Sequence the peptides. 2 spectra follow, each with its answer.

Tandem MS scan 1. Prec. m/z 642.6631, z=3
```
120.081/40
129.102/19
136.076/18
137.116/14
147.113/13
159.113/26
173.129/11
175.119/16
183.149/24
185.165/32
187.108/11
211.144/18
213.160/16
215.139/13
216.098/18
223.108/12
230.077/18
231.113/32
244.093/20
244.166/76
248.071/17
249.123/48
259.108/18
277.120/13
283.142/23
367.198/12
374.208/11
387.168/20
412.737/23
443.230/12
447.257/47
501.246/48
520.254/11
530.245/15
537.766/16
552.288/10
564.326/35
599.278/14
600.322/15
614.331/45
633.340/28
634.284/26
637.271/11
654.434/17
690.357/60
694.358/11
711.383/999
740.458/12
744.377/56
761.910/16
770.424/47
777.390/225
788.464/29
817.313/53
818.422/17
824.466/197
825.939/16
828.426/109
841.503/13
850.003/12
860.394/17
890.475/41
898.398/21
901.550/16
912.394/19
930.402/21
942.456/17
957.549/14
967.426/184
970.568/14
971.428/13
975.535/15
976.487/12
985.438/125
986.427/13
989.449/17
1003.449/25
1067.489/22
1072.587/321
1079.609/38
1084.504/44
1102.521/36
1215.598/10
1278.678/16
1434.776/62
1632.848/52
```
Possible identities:
1) EFQDKGPNSVLPLYYR (prob. 99%)
Mods: none | Formula: C89H132N22O26 | Observed mass: 1924.967 Da
Labelled peaks:
y1 175.12
y3 501.25
y4 614.33
y5 711.38
y6 824.47
y6++ 412.74
y11 1278.68
b2 277.12
b9 1003.45
b10 1102.52
b11 1215.60
y5-NH3 694.36
y14-NH3 1632.85
b2-H2O 259.11
b3-H2O 387.17
b8-H2O 898.40
b9-H2O 985.44
b9-NH3 986.43
b10-H2O 1084.50
a2 249.12
int SV-CO 159.11
int LP-CO 183.15
int VL-CO 185.17
int SV 187.11
int LP 211.14
int VL 213.16
int QD-CO 216.10
int QD 244.09
int PLY 374.21
immonium F 120.08
immonium Y 136.08

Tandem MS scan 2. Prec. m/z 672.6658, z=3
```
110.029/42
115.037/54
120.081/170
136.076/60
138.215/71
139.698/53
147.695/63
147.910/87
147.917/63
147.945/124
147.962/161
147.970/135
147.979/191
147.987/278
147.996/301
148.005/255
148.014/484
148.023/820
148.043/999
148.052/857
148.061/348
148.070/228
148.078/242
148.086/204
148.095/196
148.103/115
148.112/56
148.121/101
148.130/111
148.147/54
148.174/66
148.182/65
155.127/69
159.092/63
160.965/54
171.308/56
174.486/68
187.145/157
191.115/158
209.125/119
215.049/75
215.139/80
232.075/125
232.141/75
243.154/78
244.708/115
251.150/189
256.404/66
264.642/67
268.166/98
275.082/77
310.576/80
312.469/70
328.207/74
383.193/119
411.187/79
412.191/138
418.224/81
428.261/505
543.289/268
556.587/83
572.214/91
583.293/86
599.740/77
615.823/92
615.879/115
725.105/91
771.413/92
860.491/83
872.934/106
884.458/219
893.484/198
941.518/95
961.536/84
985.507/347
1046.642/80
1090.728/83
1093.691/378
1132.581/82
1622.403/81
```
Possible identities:
1) AC[Carbamidomethyl]ADATLSQITNNIDPVGR (prob. 90%)
Mods: carbamidomethylation on C2 | Formula: C82H138N26O31S | Observed mass: 2014.976 Da
Labelled peaks:
y2 232.14
y4 428.26
y5 543.29
y8 884.46
y9 985.51
b2 232.08
b6-H2O 572.21

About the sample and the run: The sample was taken from Homo sapiens. Jurkat-PD-1-OST cells mixed with SILAC heavy (Lys8/Arg10) Raji cells plus SEE, lysed in n-dodecyl-β-maltoside, Strep-Tactin affinity purification, trypsin digestion; Orbitrap Fusion Lumos HCD data-dependent acquisition. The protein sample was treated with trypsin for digestion. For these measurements the instrument was Orbitrap Fusion Lumos. These are deconvoluted peaks, so an ion of higher charge, the precursor included, can appear at its 1+ m/z.